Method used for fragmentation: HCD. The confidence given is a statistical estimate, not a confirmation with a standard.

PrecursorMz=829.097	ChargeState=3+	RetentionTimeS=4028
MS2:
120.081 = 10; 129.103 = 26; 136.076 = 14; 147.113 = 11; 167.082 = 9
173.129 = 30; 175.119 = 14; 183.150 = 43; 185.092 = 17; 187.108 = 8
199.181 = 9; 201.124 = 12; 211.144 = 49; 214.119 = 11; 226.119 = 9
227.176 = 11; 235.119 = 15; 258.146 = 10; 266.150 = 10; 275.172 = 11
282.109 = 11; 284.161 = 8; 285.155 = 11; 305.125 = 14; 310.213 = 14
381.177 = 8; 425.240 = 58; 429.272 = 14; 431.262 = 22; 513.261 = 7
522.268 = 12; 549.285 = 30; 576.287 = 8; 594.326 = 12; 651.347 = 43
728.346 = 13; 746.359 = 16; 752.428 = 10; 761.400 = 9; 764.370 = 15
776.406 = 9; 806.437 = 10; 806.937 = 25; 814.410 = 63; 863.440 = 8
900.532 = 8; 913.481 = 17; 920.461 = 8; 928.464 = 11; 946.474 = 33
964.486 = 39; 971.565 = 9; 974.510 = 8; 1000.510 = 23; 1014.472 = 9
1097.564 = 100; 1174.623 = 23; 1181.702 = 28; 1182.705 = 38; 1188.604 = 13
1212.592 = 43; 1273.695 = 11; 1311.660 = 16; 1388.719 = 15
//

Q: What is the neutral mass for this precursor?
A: Using (m/z − 1.00728) × 3, the mass is 2484.269 Da.

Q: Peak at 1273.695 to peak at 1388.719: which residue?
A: Gap 115.024: aspartate (D), residue mass 115.027.

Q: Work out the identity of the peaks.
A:
1097.56 y10
814.41 y7
425.24 internal-PLVD
211.14 internal-IP
1212.59 y11
651.35 y6
183.15 internal-IP-CO
964.49 b9
946.47 b18++
549.29 y10++
173.13 a2
129.10 y1-H2O
1000.51 y9
1174.62 b11
431.26 y4
185.09 internal-PS
913.48 y8
1311.66 y12
235.12 internal-PH
1388.72 b13
310.21 internal-PLV
136.08 Imm-Y
594.33 y5
522.27 b10-H2O++
201.12 b2
285.16 internal-GVQ
147.11 y1
1273.70 b12
275.17 y2
258.15 y2-NH3
266.15 internal-PSV-H2O
761.40 y14++
167.08 internal-PS-H2O
776.41 b7
576.29 internal-PHLNN
863.44 b8
284.16 internal-PSV
187.11 internal-SV

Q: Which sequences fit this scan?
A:
1. SIPHLNNSTPLVDPSVYGYGVQK: 99%

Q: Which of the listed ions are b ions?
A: b2, b7, b8, b9, b11, b12, b13 and b18.